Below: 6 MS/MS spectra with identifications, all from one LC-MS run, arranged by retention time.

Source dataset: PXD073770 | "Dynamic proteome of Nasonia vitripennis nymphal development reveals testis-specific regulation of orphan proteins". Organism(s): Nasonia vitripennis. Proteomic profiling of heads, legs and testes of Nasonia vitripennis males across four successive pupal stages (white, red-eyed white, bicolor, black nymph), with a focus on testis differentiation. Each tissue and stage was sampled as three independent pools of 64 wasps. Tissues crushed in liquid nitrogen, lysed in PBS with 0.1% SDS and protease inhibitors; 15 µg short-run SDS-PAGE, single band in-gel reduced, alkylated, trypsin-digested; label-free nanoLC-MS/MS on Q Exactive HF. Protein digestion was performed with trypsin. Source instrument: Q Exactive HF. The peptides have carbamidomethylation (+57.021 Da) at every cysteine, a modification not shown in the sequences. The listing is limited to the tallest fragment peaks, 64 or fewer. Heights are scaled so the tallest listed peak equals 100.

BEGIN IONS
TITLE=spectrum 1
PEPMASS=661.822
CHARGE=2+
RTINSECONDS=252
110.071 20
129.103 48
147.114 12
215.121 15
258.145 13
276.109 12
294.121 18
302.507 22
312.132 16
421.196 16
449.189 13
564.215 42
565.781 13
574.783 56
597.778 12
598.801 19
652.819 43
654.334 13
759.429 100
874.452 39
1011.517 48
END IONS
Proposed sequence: SSHHDPIHAGHK
Posterior probability: 0.90
Next best: n/a
Interpreted peaks: 759.43: y(7); 574.78: y(10)++; 129.10: y(1)-H2O; 1011.52: y(9); 652.82: parent-H2O++; 564.22: b(5); 874.45: y(8); 110.07: imm. H; 294.12: b(3)-H2O; 421.20: a(4); 312.13: b(3); 449.19: b(4); 565.78: y(10)-H2O++; 147.11: y(1)

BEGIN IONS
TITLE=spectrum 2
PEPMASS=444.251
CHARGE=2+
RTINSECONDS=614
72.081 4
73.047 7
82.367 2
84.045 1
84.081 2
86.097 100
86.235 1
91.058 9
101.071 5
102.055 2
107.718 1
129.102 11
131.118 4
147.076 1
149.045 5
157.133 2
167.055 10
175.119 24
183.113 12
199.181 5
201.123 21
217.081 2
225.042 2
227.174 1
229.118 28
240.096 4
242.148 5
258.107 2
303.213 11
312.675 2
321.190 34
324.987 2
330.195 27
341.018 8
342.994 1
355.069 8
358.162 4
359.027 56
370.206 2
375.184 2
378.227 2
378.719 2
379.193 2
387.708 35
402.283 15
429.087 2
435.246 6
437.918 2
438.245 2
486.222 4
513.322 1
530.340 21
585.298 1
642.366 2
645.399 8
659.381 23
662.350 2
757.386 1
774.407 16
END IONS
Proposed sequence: LDEQVKR
Posterior probability: 0.99
Next best: n/a
Interpreted peaks: 86.10: imm. L/I; 387.71: y(6)++; 321.19: y(5)-H2O++; 229.12: b(2); 330.20: y(5)++; 175.12: y(1); 659.38: y(5); 530.34: y(4); 201.12: a(2); 774.41: y(6); 402.28: y(3); 303.21: y(2); 435.25: parent-H2O++; 101.07: imm. Q; 72.08: imm. V; 486.22: b(4); 358.16: b(3); 240.10: int(EQ-H2O); 84.08: imm. K-NH3; 102.06: imm. E; 258.11: int(EQ); 379.19: y(6)-NH3++; 642.37: y(5)-NH3; 513.32: y(4)-NH3; 757.39: y(6)-NH3; 84.05: imm. E-H2O

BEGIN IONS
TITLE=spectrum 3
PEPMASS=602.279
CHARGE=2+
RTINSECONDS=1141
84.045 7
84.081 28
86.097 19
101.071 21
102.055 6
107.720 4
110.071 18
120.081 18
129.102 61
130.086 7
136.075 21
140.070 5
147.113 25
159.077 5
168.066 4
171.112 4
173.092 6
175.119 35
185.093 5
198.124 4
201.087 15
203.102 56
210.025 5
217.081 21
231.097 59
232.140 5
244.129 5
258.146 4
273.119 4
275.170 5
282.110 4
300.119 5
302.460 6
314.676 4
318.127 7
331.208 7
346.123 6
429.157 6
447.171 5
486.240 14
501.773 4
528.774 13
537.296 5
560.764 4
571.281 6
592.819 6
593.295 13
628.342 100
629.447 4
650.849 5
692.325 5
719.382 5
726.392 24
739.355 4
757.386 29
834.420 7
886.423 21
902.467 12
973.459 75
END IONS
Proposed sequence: TESEEPAEVGR
Posterior probability: 0.99
Next best: n/a
Interpreted peaks: 628.34: y(6); 973.46: y(9); 231.10: b(2); 203.10: a(2); 175.12: y(1); 757.39: y(7); 217.08: int(ES); 886.42: y(8); 201.09: int(AE); 84.05: imm. E-H2O; 318.13: b(3); 331.21: y(3); 346.12: int(ESE); 102.06: imm. E; 173.09: int(AE-CO); 429.16: b(4)-H2O; 232.14: y(2); 300.12: b(3)-H2O; 447.17: b(4); 314.68: y(6)++

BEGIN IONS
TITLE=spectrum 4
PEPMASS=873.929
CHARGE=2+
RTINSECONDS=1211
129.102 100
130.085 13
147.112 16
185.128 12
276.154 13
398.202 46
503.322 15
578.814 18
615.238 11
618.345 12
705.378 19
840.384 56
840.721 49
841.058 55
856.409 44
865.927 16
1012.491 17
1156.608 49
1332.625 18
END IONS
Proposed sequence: IAETNNNDAVSDVKEK
Posterior probability: 0.90
Next best: n/a
Interpreted peaks: 129.10: y(1)-H2O; 705.38: y(6); 1332.63: y(12); 147.11: y(1); 503.32: y(4); 276.15: y(2); 130.09: y(1)-NH3; 618.35: y(5); 185.13: b(2)

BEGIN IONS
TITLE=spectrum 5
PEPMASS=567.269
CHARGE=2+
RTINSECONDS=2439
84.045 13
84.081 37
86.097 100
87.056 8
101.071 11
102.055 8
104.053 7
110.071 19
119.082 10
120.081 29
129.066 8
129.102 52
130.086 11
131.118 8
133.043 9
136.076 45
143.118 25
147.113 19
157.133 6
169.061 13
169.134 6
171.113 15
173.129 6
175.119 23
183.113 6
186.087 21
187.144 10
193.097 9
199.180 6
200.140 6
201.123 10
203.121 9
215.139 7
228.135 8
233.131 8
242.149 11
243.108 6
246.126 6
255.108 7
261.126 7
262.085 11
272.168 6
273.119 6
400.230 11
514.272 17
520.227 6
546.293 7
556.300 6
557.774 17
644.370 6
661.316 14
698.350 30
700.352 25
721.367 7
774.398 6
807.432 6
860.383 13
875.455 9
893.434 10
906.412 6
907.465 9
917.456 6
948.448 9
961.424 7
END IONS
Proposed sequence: GAGGPTM[+15.9949]PHHR
Posterior probability: 0.90
Next best: n/a
Interpreted peaks: 175.12: y(1); 186.09: b(3); 110.07: imm. H; 101.07: a(2); 948.45: y(8); 129.07: b(2); 546.29: y(4); 104.05: imm. M; 243.11: b(4)
Apparently also in the isolation window: GLTCWNGPAR/2 at m/z 566.27, with 171.11: b(2); 400.23: y(4); 514.27: y(5); 700.35: y(6); 860.38: y(7)

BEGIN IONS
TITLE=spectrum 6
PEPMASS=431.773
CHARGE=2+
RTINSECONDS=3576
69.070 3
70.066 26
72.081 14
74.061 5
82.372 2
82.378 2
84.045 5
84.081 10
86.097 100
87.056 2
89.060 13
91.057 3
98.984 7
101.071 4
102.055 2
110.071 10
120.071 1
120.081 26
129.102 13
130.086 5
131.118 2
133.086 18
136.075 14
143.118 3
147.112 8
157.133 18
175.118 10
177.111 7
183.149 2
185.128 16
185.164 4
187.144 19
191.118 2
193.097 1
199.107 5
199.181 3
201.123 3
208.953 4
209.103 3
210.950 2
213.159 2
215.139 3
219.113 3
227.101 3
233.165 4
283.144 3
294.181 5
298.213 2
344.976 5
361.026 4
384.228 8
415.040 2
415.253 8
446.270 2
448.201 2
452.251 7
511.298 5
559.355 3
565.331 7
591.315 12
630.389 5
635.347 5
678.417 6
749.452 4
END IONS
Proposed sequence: IAIIGTFK
Posterior probability: 0.99
Next best: n/a
Interpreted peaks: 86.10: imm. L/I; 120.08: imm. F; 157.13: a(2); 185.13: b(2); 129.10: y(1)-H2O; 84.08: imm. K-NH3; 147.11: y(1); 565.33: y(5); 452.25: y(4); 678.42: y(6); 74.06: imm. T; 130.09: y(1)-NH3; 294.18: y(2); 749.45: y(7); 298.21: b(3)